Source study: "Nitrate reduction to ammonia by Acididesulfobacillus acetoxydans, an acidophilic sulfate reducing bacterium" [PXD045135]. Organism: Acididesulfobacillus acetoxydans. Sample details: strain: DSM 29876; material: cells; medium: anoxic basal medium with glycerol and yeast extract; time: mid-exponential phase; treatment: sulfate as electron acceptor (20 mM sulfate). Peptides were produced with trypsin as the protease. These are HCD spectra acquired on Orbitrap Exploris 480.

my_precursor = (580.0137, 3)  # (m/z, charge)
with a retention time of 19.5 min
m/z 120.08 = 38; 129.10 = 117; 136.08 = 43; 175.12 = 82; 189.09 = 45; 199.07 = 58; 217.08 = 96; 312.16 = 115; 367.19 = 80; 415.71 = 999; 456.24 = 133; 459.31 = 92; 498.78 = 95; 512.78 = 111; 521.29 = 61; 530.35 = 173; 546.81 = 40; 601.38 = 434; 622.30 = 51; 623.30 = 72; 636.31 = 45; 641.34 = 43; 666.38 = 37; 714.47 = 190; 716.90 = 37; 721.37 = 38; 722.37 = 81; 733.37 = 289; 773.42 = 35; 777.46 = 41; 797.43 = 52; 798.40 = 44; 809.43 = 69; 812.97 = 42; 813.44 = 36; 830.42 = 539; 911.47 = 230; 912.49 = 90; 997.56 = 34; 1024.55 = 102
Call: IAGRQDVGNLLAAGVKR
Match confidence: 0.99
Modifications: none | Molecular formula: C74H132N26O22 | Monoisotopic mass: 1737.0009 Da | Error: +10.5 ppm | Matched intensity: 34% | Taxon: Acididesulfobacillus acetoxydans | Measured neutral mass: 1737.019 Da | Order not shown by the fragments: G3-D6, V7-G8, G14-K16
Labelled peaks: 175.12 = y1; 456.24 = b9 2+; 459.31 = y4; 512.78 = b10 2+; 530.35 = y5; 601.38 = y6; 641.34 = b6; 714.47 = y7; 777.46 = y15 2+; 797.43 = b8; 812.97 = y16 2+; 911.47 = b9; 1024.55 = b10
Probably mixed in: DTLPPDFQAR (2+, m/z 580.29): 217.08 = b2; 521.29 = y4; 636.31 = y5; 733.37 = y6; 830.42 = y7